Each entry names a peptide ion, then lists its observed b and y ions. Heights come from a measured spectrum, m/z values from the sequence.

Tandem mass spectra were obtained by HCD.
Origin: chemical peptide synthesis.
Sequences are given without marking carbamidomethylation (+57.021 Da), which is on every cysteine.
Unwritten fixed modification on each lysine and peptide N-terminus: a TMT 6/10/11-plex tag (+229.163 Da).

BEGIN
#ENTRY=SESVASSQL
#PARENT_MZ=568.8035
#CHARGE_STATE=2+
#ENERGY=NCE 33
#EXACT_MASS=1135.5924
|ProductMz|int|assignment|
|-----|-----|-----|
|132.102|6|y1|
|260.160|8|y2|
|347.193|6|y3|
|533.277|25|b3|
|632.345|88|b4|
|703.382|100|b5|
|790.414|48|b6|
|877.446|21|b7|
|1005.505|6|b8|
END

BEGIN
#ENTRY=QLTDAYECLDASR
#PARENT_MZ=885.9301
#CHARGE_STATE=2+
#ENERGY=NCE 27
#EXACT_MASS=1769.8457
|ProductMz|int|assignment|
|-----|-----|-----|
|175.119|20|y1|
|262.151|4|y2|
|333.188|100|y3|
|358.229|58|b1|
|448.215|6|y4|
|471.313|30|b2|
|561.299|3|y5|
|572.361|13|b3|
|687.387|73|b4|
|721.330|17|y6|
|758.425|15|b5|
|850.372|6|y7|
|921.488|11|b6|
|1013.436|7|y8|
|1050.531|15|b7|
|1084.473|40|y9|
|1199.500|7|y10|
|1210.561|4|b8|
|1300.547|12|y11|
|1323.645|3|b9|
|1413.631|13|y12|
|1438.672|19|b10|
|1509.709|1|b11|
|1596.741|2|b12|
END

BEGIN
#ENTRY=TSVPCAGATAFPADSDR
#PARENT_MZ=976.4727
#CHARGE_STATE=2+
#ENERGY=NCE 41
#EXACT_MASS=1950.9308
|ProductMz|int|assignment|
|-----|-----|-----|
|175.119|58|y1|
|290.146|4|y2|
|331.218|42|b1|
|377.178|65|y3|
|418.250|100|b2|
|492.205|6|y4|
|517.318|37|b3|
|563.242|2|y5|
|660.295|17|y6|
|774.402|5|b5|
|807.363|6|y7|
|845.439|3|b6|
|878.400|5|y8|
|902.460|4|b7|
|973.497|3|b8|
|979.448|3|y9|
|1050.485|2|y10|
|1074.545|3|b9|
|1107.506|4|y11|
|1145.582|1|b10|
|1178.544|4|y12|
|1338.574|2|y13|
|1435.627|11|y14|
|1621.728|1|y16|
END

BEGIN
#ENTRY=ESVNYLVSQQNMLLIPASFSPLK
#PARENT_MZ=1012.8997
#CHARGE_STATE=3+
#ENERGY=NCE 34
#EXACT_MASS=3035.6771
|ProductMz|int|assignment|
|-----|-----|-----|
|376.276|16|y1|
|538.321|13|y8++|
|545.313|4|b3|
|586.413|34|y3|
|594.863|3|y9++|
|659.356|4|b4|
|673.445|19|y4|
|820.513|6|y5|
|822.419|15|b5|
|907.545|9|y6|
|935.504|26|b6|
|978.582|4|y7|
|1034.572|52|b7|
|1075.635|100|y8|
|1121.604|6|b8|
|1188.719|11|y9|
|1249.663|6|b9|
|1301.803|5|y10|
|1377.721|2|b10|
|1622.805|2|b12|
END